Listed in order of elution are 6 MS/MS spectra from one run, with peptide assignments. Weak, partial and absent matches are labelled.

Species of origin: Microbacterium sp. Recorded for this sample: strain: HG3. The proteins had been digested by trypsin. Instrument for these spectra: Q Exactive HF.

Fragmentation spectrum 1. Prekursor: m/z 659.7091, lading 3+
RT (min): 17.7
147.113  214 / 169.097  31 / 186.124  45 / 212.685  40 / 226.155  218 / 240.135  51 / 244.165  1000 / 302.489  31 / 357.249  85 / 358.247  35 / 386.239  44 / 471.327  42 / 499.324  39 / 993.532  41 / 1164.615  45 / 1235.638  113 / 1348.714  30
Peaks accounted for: 147.113 (y1), 169.097 (b2-NH3), 186.124 (b2), 226.155 (y2-H2O), 244.165 (y2), 357.249 (y3), 358.247 (a4), 386.239 (b4), 471.327 (a5), 499.324 (b5), 993.532 (y8)
Ranking: {"KGSIIATGQKEHEQILPK": "highly likely, 90%"}
Precursor mass error: -0.0 ppm | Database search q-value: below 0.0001 | Order not shown by the fragments: K1-G2, S3-I4, A6-K10, E11-I15

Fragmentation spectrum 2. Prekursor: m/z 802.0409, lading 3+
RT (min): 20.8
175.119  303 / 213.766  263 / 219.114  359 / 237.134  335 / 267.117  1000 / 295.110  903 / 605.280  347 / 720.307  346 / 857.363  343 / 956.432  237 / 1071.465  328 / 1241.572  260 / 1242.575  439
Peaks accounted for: 175.119 (y1), 237.134 (internal-VH), 267.117 (a2), 295.110 (b2), 605.280 (y5), 720.307 (y6), 857.363 (y7), 956.432 (y8), 1071.465 (y9), 1241.572 (y11)
Ranking: {"YMVHGTSHHLGIDVHDC[+57.0215]AQAR": "highly likely, 90%"}
Precursor mass error: +2.0 ppm | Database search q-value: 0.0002 | Order not shown by the fragments: Y1-M2, V3-L10, G11-I12, C17-A20

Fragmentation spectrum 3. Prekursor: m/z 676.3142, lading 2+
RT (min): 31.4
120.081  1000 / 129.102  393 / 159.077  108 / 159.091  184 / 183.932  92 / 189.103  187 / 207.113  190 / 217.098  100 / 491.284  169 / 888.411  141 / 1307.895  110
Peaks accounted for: 120.081 (Imm-F), 129.102 (y1-H2O), 159.077 (internal-TG), 207.113 (a2), 217.098 (b2-H2O), 491.284 (y5), 888.411 (y8)
Ranking: {"FSTGAM[+15.9949]SYGSISK": "about even, 60%", "none of these": "about even, 40%"}

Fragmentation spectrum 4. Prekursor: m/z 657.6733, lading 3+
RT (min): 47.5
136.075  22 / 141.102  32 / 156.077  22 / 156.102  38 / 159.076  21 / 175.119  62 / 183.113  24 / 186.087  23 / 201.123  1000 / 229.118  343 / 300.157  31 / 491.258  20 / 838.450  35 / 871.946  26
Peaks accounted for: 136.075 (Imm-Y), 159.076 (internal-SA), 175.119 (y1), 186.087 (internal-AN), 201.123 (a2), 229.118 (b2), 300.157 (b3), 491.258 (y5), 838.450 (y8), 871.946 (y16^2+)
Ranking: {"DIANSAEYLRPHLGASTR": "highly likely, 90%"}
Precursor mass error: +0.5 ppm | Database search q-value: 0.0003 | Order not shown by the fragments: D1-I2, N4-R10, P11-L13, G14-T17

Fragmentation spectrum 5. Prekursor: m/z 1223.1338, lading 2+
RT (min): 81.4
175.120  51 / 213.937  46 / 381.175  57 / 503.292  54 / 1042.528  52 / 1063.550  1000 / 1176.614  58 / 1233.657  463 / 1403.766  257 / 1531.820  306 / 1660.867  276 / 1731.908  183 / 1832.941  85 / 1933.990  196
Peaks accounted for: 175.120 (y1), 503.292 (y4), 1063.550 (y10), 1233.657 (y12), 1403.766 (y14), 1531.820 (y16), 1660.867 (y17), 1731.908 (y18), 1832.941 (y19), 1933.990 (y20)
Ranking: {"LPDSVTTAEGAGIGIPAGTAYQSLR": "highly likely, 90%"}
Precursor mass error: -0.7 ppm | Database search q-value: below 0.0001 | Order not shown by the fragments: L1-V5, G10-A11, G12-I13, G14-I15, P16-Y21, Q22-L24

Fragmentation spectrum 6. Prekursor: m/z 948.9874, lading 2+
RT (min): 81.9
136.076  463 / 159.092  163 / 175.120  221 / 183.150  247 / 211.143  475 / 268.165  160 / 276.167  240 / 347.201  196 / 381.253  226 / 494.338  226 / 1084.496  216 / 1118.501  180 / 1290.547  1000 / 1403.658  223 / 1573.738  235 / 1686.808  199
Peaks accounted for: 175.120 (y1), 183.150 (a2), 211.143 (b2), 268.165 (internal-PIG), 276.167 (y2), 347.201 (y3), 381.253 (b4), 494.338 (b5), 1118.501 (y10), 1290.547 (y12), 1403.658 (y13), 1573.738 (y15), 1686.808 (y16)
Ranking: {"LPIGLIGDADIDQNDATR": "almost certain, 98%"}
Precursor mass error: +0.7 ppm | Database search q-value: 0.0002 | Order not shown by the fragments: L1-P2, G7-D8, A9-D15